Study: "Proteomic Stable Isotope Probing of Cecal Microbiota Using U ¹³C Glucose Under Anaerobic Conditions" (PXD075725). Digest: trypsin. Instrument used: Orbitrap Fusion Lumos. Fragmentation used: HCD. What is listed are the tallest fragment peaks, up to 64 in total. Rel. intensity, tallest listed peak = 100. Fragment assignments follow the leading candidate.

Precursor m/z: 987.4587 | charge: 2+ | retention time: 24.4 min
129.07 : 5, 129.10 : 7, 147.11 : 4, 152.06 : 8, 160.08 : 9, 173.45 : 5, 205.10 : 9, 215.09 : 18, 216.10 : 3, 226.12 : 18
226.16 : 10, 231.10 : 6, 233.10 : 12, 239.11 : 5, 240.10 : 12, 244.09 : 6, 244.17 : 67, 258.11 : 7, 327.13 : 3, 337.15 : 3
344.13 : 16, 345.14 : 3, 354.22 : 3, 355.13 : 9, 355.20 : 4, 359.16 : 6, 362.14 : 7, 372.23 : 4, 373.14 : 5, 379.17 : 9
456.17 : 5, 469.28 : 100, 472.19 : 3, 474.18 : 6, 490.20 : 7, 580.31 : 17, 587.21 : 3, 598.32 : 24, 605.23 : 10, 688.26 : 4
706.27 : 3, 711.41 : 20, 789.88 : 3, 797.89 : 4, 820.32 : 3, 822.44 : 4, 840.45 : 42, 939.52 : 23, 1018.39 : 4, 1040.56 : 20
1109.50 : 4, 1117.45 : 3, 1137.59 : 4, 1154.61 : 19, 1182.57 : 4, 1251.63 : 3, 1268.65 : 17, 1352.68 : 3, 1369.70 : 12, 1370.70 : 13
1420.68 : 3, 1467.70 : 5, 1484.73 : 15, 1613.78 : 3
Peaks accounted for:
y1+ 147.11
y2+ 244.17
y3+ 372.23
y4+ 469.28
y5+ 598.32
y6+ 711.41
y7+ 840.45
y8+ 939.52
y9+ 1040.56
y10+ 1154.61
y11+ 1268.65
y12+ 1369.70
y13+ 1484.73
b2+ 233.10
b3+ 362.14
b4+ 490.20
b5+ 605.23
b6+ 706.27
b7+ 820.32
y1-H2O+ 129.10
y2-H2O+ 226.16
y3-H2O+ 354.22
y3-NH3+ 355.20
y5-H2O+ 580.31
y7-H2O+ 822.44
y10-NH3+ 1137.59
y11-NH3+ 1251.63
y12-NH3+ 1352.68
y13-NH3+ 1467.70
y14-H2O++ 797.89
b2-H2O+ 215.09
b3-H2O+ 344.13
b4-H2O+ 472.19
b5-H2O+ 587.21
b6-H2O+ 688.26
b9-NH3+ 1018.39
b10-NH3+ 1117.45
a2+ 205.10
int(TN) 216.10
int(PQ) 226.12
int(TE) 231.10
int(EQ-H2O) 240.10
int(QD) 244.09
int(EQ) 258.11
int(QDT-H2O) 327.13
int(QDT) 345.14
int(EQD-H2O) 355.13
int(TEQ) 359.16
int(EQD) 373.14
int(TEQD) 474.18
y12+ M+1 1370.70
Rank 1: MTEQDTNNTVELEPQPK (confidence 99%)
Modifications: none
Theoretical neutral mass: 1972.9048 Da
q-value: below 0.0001
Precursor neutral mass: 1972.903 Da